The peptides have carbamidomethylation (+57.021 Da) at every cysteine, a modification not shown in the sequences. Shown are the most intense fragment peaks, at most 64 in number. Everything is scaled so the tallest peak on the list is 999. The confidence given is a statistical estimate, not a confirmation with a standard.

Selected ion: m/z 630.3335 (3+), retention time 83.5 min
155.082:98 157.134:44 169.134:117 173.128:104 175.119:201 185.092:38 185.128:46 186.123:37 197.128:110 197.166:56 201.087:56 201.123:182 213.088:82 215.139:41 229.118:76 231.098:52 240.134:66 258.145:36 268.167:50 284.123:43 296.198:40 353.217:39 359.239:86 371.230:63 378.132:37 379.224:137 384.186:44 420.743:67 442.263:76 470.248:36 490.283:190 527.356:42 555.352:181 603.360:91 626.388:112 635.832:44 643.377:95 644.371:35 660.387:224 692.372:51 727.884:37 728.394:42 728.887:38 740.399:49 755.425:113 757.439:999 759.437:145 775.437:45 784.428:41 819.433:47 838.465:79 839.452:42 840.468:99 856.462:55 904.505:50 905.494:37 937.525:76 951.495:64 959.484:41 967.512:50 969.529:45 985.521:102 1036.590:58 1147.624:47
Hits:
  KEIAIAETEM(ox)PGLMAIR (0.99)
PTMs: oxidation on M10; Formula: C81H141N21O26S2; Calculated monoisotopic mass: 1887.9798 Da; Precursor mass error: -0.6 ppm; Explained intensity: 60%; Precursor neutral mass: 1887.979 Da; Order not fixed by the main ion series: K1-E2, T8-E9, A15-I16
Fragment annotation: int. PG = 155.082 | int. IA-CO = 157.134 | y1 = 175.119 | int. IA = 185.128 | int. AE = 201.087 | int. ET-H2O = 213.088 | int. ET = 231.098 | b2-H2O = 240.134 | b2 = 258.145 | int. PGL = 268.167 | b3-H2O = 353.217 | y3 = 359.239 | b3 = 371.230 | int. TEM(ox) = 378.132 | y7^2 = 379.224 | b4 = 442.263 | y4 = 490.283 | a5 = 527.356 | b5 = 555.352 | y5 = 603.360 | b6 = 626.388 | y6 = 660.387 | b7 = 755.425 | y7 = 757.439 | b8-H2O = 838.465 | b8-NH3 = 839.452 | b9-H2O = 967.512 | b9 = 985.521

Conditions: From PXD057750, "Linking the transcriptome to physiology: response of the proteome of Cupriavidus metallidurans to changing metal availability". Taxon: Cupriavidus metallidurans CH34. Recorded for this sample: medium: Tris-buffered mineral salt medium with sodium gluconate. Digested with trypsin. The measurements used Orbitrap Exploris 480 as the mass spectrometer and HCD for fragmentation.